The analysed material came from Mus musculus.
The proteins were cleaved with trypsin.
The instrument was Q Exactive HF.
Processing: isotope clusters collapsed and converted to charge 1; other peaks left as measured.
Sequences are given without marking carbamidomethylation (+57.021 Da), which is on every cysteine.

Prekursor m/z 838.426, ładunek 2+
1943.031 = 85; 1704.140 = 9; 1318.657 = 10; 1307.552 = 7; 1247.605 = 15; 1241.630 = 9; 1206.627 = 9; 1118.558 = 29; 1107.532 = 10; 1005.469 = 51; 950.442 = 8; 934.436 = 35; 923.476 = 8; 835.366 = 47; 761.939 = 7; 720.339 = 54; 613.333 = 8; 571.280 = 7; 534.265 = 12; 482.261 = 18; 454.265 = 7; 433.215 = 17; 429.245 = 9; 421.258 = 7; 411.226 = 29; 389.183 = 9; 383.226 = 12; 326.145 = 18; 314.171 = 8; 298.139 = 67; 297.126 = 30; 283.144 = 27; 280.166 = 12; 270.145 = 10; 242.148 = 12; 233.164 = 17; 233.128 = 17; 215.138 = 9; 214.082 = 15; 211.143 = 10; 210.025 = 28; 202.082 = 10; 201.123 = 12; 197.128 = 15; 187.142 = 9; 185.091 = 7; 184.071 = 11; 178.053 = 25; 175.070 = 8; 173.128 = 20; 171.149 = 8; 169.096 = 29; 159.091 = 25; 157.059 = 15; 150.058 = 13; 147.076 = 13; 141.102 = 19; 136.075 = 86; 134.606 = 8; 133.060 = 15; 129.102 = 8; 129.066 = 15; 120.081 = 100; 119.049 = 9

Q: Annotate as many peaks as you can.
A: [(433.215, "y4"), (534.265, "y5"), (720.339, "y6"), (835.366, "y7"), (934.436, "y8"), (1005.469, "y9"), (1118.558, "y10"), (1247.605, "y11"), (1318.657, "y12"), (429.245, "b4"), (233.164, "a2"), (298.139, "int(PAE)"), (314.171, "int(AEI)"), (411.226, "int(LPAE)"), (482.261, "int(PAEIA)"), (120.081, "imm. F"), (159.091, "imm. W")]

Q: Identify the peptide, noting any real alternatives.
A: FLPAEIAVDWTSNGR
P(correct): 0.99
Other candidates: none